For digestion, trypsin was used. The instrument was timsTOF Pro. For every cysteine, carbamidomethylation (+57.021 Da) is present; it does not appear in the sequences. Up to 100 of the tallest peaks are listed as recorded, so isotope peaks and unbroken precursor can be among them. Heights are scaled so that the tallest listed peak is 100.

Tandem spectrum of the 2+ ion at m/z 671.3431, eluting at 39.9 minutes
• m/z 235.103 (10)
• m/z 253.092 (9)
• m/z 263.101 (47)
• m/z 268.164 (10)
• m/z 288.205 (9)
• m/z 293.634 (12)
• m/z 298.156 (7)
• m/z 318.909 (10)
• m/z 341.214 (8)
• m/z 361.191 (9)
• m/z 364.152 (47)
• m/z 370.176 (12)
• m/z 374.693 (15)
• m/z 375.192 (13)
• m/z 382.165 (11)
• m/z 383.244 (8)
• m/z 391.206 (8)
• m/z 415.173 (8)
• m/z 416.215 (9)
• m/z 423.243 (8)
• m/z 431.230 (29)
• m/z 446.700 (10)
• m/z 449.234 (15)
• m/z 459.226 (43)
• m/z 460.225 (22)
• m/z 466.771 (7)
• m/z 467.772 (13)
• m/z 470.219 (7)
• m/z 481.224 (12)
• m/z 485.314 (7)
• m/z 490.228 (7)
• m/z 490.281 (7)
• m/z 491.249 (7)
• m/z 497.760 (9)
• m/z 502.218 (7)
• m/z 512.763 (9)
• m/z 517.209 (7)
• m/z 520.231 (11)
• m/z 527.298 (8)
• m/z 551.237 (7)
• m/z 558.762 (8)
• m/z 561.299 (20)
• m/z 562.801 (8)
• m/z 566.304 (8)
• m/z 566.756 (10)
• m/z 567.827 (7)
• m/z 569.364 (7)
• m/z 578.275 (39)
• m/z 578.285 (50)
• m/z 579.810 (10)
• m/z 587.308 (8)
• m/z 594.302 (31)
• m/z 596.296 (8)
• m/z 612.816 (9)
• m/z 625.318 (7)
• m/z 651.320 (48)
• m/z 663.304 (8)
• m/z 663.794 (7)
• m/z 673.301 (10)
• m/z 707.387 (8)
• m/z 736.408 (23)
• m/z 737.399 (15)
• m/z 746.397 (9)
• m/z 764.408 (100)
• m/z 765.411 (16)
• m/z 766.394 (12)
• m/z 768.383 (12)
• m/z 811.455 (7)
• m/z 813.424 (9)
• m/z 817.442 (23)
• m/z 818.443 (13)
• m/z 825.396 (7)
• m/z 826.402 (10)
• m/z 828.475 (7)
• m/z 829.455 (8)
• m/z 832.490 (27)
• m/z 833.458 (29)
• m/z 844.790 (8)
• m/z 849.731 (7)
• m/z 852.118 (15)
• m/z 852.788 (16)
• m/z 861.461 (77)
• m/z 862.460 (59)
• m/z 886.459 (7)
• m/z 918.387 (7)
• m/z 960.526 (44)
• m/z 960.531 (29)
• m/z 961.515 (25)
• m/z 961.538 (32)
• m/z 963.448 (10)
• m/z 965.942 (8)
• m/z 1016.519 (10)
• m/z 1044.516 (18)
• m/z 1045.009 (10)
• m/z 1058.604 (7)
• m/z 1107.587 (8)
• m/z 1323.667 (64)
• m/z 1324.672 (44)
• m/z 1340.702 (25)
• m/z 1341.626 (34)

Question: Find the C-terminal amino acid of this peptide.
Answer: Residue: threonine (T).

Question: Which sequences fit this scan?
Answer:
  GGQTHIGLPVFDT, 99%

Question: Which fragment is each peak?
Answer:
| m/z | ion |
|---|---|
| 364.152 | y3-H2O |
| 382.165 | y3 |
| 431.230 | b9++ |
| 459.226 | internal PVFD |
| 460.225 | internal PVFD iso1 |
| 481.224 | b5 |
| 566.304 | a6 |
| 578.285 | y5 |
| 594.302 | b6 |
| 651.320 | b7 |
| 736.408 | a8 |
| 746.397 | b8-H2O |
| 764.408 | b8 |
| 765.411 | b8 iso1 |
| 861.461 | b9 |
| 862.460 | b9 iso1 |
| 960.526 | b10 |
| 1107.587 | b11 |